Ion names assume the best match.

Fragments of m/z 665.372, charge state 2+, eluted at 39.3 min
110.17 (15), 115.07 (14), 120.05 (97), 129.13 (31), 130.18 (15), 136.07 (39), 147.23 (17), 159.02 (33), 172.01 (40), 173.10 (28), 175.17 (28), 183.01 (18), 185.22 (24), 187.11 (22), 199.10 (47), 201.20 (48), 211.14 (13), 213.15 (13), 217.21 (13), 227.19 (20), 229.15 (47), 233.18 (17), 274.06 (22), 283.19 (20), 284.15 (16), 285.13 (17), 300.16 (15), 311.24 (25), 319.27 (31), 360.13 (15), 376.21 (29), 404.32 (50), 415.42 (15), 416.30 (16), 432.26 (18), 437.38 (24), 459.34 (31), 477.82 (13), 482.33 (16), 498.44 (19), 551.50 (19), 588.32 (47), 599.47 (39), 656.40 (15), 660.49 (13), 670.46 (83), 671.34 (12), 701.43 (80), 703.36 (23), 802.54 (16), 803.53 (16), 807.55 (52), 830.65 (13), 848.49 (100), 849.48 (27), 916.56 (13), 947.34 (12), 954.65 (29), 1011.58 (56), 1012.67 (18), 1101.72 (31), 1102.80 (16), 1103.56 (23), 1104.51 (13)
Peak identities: 175.17 = y(1) +R, 498.44 = y(4) +PLI, 599.47 = y(5) +T, 300.16 = y(5)++, 670.46 = y(6) +A, 807.55 = y(7) +H, 404.32 = y(7)++, 954.65 = y(8) +F, 477.82 = y(8)++, 1101.72 = y(9) +F, 551.50 = y(9)++, 229.15 = b(2) +DI, 376.21 = b(3) +F, 660.49 = b(5) +FH, 211.14 = b(2)-H2O, 201.20 = a(2), 703.36 = a(6), 656.40 = p-H2O++, 110.17 = imm H, 120.05 = imm F, 671.34 = y(6) M+1, 1102.80 = y(9) M+1
Proposed peptide: DIFFHATPLIR
Confidence: very high
Modifications: none
Explained intensity: 39%
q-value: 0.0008
Protein match: Dihydrolipoyllysine-residue acetyltransferase component of pyruvate dehydrogenase complex (aceF, P57302)
Location: 100-110

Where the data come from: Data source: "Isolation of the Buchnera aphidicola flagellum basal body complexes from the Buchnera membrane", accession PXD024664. The biological material was derived from Buchnera aphidicola str. APS (Acyrthosiphon pisum). Sample details: strain: APS (symbiont of Acyrthosiphon pisum); material: Buchnera cells isolated from pea aphids; host: Acyrthosiphon pisum line LSR1, 4th instar. Protease for the digest: trypsin. Spectra from Orbitrap Fusion. Fragment m/z values are accurate only to about 0.5.